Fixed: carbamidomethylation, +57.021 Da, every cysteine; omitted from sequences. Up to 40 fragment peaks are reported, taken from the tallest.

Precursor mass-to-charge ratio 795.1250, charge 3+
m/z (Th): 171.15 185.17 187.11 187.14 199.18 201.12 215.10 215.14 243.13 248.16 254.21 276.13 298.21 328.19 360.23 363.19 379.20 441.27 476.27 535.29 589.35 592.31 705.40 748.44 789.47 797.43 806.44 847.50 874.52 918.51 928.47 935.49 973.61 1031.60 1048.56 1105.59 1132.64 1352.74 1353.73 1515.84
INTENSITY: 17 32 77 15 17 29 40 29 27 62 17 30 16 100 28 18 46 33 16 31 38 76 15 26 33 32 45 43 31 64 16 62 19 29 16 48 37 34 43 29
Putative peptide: FGALVLFVLAGYTLESLIIDTK [very high, 99%]
Precursor error: +3.4 ppm
Share of listed intensity explained: 30%
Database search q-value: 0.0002
Precursor neutral mass: 2382.353 Da
Residues the ladder does not order: F1-A3, L4-F7, L9-Y12, S16-L17, T21-K22
Fragment assignments: 248.16 [y2] | 276.13 [b3] | 360.23 [int. VLF] | 363.19 [y3] | 476.27 [y4] | 589.35 [y5] | 748.44 [b7] | 789.47 [y7] | 847.50 [b8] | 918.51 [y8] | 1031.60 [y9] | 1132.64 [y10]

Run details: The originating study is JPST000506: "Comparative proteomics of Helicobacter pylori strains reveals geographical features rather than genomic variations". Proteolysis: trypsin.